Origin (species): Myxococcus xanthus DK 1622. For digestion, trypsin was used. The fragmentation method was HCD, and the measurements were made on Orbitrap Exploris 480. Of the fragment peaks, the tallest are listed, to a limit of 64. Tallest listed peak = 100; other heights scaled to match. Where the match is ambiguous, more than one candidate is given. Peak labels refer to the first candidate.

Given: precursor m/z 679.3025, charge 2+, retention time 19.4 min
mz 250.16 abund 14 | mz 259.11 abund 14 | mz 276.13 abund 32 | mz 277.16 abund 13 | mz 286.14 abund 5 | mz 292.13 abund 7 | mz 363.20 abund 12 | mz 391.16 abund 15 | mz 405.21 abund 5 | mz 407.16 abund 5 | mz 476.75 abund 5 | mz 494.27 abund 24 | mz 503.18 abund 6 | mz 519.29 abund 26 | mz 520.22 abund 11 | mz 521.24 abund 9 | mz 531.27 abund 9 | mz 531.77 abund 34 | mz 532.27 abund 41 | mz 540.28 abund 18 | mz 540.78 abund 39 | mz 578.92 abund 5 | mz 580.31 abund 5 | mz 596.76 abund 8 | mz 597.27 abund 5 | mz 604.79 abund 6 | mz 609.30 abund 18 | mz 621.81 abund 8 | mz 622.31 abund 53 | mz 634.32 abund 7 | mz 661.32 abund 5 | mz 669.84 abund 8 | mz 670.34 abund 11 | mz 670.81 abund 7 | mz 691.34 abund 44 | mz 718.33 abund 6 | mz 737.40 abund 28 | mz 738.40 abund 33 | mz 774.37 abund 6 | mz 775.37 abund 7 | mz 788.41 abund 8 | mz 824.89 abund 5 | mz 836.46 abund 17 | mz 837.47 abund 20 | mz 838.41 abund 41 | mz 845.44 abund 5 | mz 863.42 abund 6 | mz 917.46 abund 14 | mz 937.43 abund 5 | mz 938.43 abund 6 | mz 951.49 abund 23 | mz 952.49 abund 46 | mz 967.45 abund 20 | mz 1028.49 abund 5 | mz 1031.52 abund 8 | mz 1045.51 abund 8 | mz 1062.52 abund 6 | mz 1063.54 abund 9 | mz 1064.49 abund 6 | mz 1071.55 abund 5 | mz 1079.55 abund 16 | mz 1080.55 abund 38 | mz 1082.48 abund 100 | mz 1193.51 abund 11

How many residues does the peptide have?
12 residues in total.

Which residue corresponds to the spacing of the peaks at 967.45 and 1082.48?
The gap comes to 115.03. The residue that fits is aspartate (D), residue mass 115.03.

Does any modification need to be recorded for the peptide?
No reportable modification.

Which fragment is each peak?
- 259.11: b2-NH3
- 276.13: b2
- 363.20: y3
- 391.16: b3
- 503.18: b4-NH3
- 519.29: y5
- 596.76: y11-H2O(2+)
- 634.32: y6
- 691.34: y7
- 838.41: y8
- 967.45: y9
- 1082.48: y10
- 1193.51: y11-NH3

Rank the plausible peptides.
FQDEFGDGVSTR
Confidence in the match: confident, 99%

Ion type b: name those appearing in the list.
b2 and b3.